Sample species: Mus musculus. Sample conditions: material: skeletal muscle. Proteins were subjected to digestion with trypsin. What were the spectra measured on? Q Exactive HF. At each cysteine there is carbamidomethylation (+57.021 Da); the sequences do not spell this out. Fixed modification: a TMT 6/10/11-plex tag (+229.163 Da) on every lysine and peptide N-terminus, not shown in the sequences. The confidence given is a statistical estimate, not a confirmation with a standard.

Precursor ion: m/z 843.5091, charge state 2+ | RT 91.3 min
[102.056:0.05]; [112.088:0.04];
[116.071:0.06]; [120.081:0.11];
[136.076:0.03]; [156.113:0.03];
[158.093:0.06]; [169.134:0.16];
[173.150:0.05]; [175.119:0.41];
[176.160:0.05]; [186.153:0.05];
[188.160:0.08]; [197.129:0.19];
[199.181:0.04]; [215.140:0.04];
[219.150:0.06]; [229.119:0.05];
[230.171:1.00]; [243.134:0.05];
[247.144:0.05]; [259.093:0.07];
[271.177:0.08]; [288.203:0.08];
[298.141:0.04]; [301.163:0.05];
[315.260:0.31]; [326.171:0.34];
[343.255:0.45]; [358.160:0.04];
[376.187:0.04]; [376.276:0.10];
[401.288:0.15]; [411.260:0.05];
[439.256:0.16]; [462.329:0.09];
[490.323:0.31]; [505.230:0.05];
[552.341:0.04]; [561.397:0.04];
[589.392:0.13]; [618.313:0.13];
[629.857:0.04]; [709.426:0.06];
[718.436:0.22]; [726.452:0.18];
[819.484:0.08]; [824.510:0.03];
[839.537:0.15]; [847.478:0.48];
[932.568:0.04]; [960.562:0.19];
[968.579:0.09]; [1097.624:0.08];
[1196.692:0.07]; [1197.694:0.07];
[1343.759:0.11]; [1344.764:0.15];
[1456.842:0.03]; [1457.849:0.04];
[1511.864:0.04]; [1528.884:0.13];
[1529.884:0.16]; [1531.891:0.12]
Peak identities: 102.056 immonium E, 112.088 immonium R-NH3, 120.081 immonium F, 158.093 y1-NH3, 169.134 internal-PV-CO, 175.119 y1, 197.129 internal-PV, 215.140 internal-EI-CO, 219.150 internal-FV-CO, 229.119 internal-VE, 230.171 intact tag, 243.134 internal-EI, 247.144 internal-FV, 259.093 internal-EE, 271.177 y2-NH3, 288.203 y2, 315.260 a1, 326.171 internal-PVE, 343.255 b1, 358.160 internal-VEE, 376.187 internal-FVE, 401.288 y3, 439.256 internal-EIPV, 462.329 a2, 490.323 b2, 505.230 internal-FVEE, 552.341 internal-PVEII, 561.397 a3, 589.392 b3, 709.426 y6-NH3, 718.436 b4, 726.452 y6, 819.484 a5, 839.537 y7, 847.478 b5, 932.568 a6, 960.562 b6, 968.579 y8, 1097.624 y9, 1196.692 y10, 1197.694 y10 isotope, 1343.759 y11, 1344.764 y11 isotope
First choice: LFVEEIPVEIIR, confident
Modified residues: only the fixed ones
Explained intensity: 83%
Backbone bonds with an ion: 9 of 11
Protein match: Titin (Ttn, A2ASS6)
Protein positions: 14694-14705
Organism: Mus musculus
Order not shown by the fragments: P7-E9